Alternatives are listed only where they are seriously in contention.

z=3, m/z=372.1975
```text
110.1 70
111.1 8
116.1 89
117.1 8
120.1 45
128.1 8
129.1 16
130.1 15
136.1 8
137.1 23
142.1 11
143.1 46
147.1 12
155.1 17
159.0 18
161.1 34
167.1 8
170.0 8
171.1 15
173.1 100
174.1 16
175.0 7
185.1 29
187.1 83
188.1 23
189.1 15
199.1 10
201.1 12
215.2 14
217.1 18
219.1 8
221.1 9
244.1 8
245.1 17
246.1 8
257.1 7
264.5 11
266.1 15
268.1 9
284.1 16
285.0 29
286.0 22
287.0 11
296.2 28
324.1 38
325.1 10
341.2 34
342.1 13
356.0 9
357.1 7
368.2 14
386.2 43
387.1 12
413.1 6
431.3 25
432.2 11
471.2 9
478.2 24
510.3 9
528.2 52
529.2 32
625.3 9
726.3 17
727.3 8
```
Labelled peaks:
| m/z | ion |
|---|---|
| 110.1 | H immonium |
| 120.1 | F immonium |
| 137.1 | y1-18 |
| 155.1 | y1 |
| 159.0 | W immonium |
| 161.1 | a2 |
| 171.1 | b2-18 or y2^2 |
| 341.2 | y2 |
| 478.2 | y3 |
| 625.3 | y4 |
| 726.3 | y5 |
| 727.3 | y5+i |
Candidate peptides:
1. STSLTFHWK(+8.01) - 0.99
Modifications: a heavy SILAC label on K9 | Molecular formula: C46[13C]6H75N11[15N]2O14 | Monoisotopic mass: 1113.5698 Da | Explained intensity: 23% | Bonds covered: 5 of 8 | Source protein: Sentrin-specific protease 3 (SENP3, Q9H4L4) | Observed mass: 1113.571 Da | Order not fixed by the main ion series: S1-L4

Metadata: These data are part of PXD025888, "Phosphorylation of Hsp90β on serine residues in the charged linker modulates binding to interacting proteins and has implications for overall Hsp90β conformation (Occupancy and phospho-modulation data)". Organism of origin: Homo sapiens. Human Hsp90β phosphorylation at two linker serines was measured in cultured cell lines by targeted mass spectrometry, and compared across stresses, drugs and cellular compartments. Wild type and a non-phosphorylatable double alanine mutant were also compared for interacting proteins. Spectra from Orbitrap Fusion. Fragments were measured at unit resolution, so match them within 0.5 m/z.